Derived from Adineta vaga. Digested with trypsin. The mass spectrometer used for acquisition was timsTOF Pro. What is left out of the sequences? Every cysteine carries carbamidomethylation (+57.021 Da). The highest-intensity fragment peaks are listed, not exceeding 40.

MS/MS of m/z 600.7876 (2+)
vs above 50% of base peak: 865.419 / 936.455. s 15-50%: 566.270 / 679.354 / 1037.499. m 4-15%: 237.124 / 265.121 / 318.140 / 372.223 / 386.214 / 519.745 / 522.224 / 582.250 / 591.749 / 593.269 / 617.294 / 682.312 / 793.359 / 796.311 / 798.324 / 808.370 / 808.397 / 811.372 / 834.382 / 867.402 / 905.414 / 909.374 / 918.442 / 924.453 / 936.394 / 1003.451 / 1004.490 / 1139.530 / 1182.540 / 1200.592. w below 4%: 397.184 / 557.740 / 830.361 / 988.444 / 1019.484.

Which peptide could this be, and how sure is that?
YTAGEINYGGR
Confidence: very strong, 99%

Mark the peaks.
- a2+, 237.124
- b2+, 265.121
- b5+, 522.224
- y5+, 566.270
- b6-H2O+, 617.294
- y6+, 679.354
- y7+, 808.397
- y8+, 865.419
- y9-H2O+, 918.442
- y9+, 936.455
- y10-H2O+, 1019.484
- y10+, 1037.499

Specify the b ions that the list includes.
b2 and b5.